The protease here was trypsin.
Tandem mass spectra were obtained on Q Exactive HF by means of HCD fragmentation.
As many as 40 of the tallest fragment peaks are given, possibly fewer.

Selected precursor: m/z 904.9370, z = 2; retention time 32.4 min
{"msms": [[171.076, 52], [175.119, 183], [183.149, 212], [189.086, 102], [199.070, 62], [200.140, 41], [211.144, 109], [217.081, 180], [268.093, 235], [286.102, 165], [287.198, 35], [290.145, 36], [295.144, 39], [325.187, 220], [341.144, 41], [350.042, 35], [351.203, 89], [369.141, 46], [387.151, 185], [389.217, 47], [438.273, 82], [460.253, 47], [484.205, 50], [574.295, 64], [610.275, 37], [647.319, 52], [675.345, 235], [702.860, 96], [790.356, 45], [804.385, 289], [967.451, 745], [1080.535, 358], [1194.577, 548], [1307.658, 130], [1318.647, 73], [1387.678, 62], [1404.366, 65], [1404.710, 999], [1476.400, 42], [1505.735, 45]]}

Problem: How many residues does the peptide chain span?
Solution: 16 amino acid residues.

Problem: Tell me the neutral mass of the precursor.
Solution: 1807.859 Da, calculated as (m/z − 1.00728) × 2.

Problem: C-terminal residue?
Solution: Arginine, symbol R.

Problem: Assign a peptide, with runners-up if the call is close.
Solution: DTSTPINLYETNAVDR
Confidence: very strong
Other possibilities: n/a

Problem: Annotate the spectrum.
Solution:
m/z 1404.710: y12+
m/z 967.451: y8+
m/z 1194.577: y10+
m/z 1080.535: y9+
m/z 804.385: y7+
m/z 675.345: y6+
m/z 325.187: int PIN
m/z 183.149: int PI-CO
m/z 387.151: b4-H2O+
m/z 175.119: y1+
m/z 217.081: b2+
m/z 286.102: b3-H2O+
m/z 1307.658: y11+
m/z 211.144: int PI
m/z 189.086: a2+
m/z 702.860: y12++
m/z 438.273: int PINL
m/z 574.295: y5+
m/z 199.070: b2-H2O+
m/z 1387.678: y12-NH3+
m/z 484.205: b5-H2O+
m/z 389.217: y3+
m/z 460.253: y4+
m/z 290.145: y2+

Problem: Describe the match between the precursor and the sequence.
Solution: Error +0.3 ppm vs. calculated m/z 904.9367.